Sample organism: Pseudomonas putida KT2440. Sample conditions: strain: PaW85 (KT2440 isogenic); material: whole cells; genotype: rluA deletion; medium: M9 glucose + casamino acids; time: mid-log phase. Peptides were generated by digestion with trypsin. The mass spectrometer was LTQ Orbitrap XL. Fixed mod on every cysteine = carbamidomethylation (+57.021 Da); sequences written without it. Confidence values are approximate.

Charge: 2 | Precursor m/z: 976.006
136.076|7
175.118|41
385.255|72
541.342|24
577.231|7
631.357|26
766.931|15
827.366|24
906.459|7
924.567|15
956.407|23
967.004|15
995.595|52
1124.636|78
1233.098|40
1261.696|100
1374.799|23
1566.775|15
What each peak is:
175.12 → y1 +R
385.26 → y3 +PL
541.34 → y5 +GV
924.57 → y9
995.60 → y10 +A
1124.64 → y11 +E
1261.70 → y12 +H
631.36 → y12^2
1374.80 → y13 +L
766.93 → y15^2 +SA
577.23 → b6
827.37 → b8 +LH
956.41 → b9 +E
1566.78 → b16
967.00 → prec-H2O^2
Ranking:
1. TMADSALHEAAQALGVPLR | very high, 99%
PTMs: none
Chemical formula: C83H139N25O27S
Calculated mass: 1949.9993 Da
Protein: Precorrin-3B C17-methyltransferase (cobJ, Q88DJ9)
Location: 249-267